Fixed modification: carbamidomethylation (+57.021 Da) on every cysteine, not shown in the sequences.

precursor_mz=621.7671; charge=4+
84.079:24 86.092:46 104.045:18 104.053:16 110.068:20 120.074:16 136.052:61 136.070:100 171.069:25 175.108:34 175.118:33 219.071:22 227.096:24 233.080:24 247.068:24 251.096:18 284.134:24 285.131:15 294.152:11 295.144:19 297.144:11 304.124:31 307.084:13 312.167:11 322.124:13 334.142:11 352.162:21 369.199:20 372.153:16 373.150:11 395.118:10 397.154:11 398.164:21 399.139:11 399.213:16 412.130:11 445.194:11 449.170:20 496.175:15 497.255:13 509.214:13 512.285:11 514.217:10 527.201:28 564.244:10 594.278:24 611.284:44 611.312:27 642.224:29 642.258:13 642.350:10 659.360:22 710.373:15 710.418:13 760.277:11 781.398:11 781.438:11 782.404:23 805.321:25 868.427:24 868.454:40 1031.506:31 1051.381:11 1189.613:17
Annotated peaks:
- 175.118: y1 +R
- 369.199: y3 +GH
- 497.255: y4 +Q
- 611.312: y5 +N
- 710.373: y6 +V
- 781.398: y7 +A
- 868.427: y8 +S
- 1031.506: y9 +Y
- 642.224: b6
- 1051.381: b9 +YMD
- 594.278: y5-NH3
- 496.175: b5-NH3
- 398.164: internal PEGN
- 104.053: immonium M
- 110.068: immonium H
Peptide: DPEGNEYMDMLSAYSAVNQGHR (strong)
Mods: none
Calculated monoisotopic mass: 2483.0482 Da
Matched intensity: 23%
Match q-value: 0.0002
Order taken from the database: D1-E6, Y7-D9, M10-A13, G20-H21

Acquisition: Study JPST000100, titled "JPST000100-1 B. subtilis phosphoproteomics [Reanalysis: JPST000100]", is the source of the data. Taxonomy: Bacillus subtilis. Recorded for this sample: extract: phosphopeptide enrichment. Peptides were generated by digestion with trypsin. Mass spectrometer: TripleTOF 5600.